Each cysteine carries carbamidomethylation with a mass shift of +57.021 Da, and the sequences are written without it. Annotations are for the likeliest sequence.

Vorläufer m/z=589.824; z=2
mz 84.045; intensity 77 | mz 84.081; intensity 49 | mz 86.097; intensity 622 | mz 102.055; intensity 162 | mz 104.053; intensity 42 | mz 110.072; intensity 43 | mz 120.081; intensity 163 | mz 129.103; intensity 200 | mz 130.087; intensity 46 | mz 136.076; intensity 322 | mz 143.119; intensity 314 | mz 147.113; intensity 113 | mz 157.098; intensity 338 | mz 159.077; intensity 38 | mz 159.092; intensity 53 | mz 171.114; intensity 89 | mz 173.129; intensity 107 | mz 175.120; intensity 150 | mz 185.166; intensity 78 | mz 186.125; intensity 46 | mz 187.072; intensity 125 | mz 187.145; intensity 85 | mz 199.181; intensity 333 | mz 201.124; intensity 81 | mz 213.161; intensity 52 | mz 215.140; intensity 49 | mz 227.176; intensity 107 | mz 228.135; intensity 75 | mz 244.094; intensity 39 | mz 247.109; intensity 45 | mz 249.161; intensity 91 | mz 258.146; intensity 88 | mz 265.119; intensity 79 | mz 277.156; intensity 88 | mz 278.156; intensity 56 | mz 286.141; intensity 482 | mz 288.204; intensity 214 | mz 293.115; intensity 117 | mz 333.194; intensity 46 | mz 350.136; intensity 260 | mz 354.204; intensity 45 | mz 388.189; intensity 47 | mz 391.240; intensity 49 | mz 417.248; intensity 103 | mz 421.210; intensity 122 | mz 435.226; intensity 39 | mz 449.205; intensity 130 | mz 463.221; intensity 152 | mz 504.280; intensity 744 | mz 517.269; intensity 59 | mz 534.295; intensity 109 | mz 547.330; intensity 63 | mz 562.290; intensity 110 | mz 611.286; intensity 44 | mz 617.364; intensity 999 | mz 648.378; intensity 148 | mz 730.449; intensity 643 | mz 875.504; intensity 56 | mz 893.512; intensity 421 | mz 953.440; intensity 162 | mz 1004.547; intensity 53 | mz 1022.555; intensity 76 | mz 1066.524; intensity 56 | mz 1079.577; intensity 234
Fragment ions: 175.120 = y1+; 288.204 = y2+; 417.248 = y3+; 504.280 = y4+; 617.364 = y5+; 730.449 = y6+; 893.512 = y7+; 1022.555 = y8+; 1079.577 = y9+; 157.098 = b2+; 286.141 = b3+; 449.205 = b4+; 562.290 = b5+; 875.504 = y7-H2O+; 129.103 = a2+; 258.146 = a3+; 421.210 = a4+; 534.295 = a5+; 159.077 = internal GE-CO; 173.129 = internal IS-CO; 187.072 = internal GE; 199.181 = internal LI-CO; 201.124 = internal IS; 227.176 = internal LI; 249.161 = internal YL-CO; 265.119 = internal EY-CO; 277.156 = internal YL; 293.115 = internal EY; 350.136 = internal GEY; 463.221 = internal GEYL; 84.045 = E-H2O immonium; 86.097 = L/I immonium; 102.055 = E immonium; 136.076 = Y immonium
First choice: VGEYLISELR, probability 0.99
Mods: none | Calculated monoisotopic mass: 1177.6343 Da | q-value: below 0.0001 | Precursor neutral mass: 1177.633 Da | Order not shown by the fragments: none

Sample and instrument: Conditions of this sample: organism: mouse cecal microbiota; treatment: 100% U-13C glucose labelling; medium: deoxygenated M9 medium with 0.3 g/L sodium thioglycolate; setting: anaerobic incubation. Proteins were subjected to digestion with trypsin. Fragmentation was carried out by HCD, with Orbitrap Fusion Lumos as the instrument.